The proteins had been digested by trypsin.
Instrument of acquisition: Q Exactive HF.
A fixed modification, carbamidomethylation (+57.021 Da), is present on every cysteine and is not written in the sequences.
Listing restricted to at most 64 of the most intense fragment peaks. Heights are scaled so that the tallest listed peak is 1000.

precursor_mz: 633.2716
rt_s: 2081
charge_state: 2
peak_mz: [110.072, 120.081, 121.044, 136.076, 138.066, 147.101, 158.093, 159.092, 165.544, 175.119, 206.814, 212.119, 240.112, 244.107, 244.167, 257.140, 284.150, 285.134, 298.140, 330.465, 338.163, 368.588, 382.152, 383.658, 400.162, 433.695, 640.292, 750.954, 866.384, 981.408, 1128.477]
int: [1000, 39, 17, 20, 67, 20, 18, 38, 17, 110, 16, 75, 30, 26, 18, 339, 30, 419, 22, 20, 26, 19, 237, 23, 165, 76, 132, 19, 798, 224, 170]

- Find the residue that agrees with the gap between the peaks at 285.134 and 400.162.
  Difference 115.028, in line with aspartate (D) (residue mass 115.027).

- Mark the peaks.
  175.119 -> y1; 640.292 -> y5; 866.384 -> y7; 433.695 -> y7²⁺; 981.408 -> y8; 1128.477 -> y9; 285.134 -> b2; 400.162 -> b3; 158.093 -> y1-NH3; 382.152 -> b3-H2O; 257.140 -> a2; 298.140 -> internal PEA; 110.072 -> imm H; 120.081 -> imm F

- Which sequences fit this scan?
  HFDPEACSFR (99%)

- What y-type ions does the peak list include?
  y1, y5, y7, y8 and y9.

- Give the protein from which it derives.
  Fibroblast growth factor (A0A8D1YZG4), residues 115 to 124 (not unique: other genes encoding it, 1).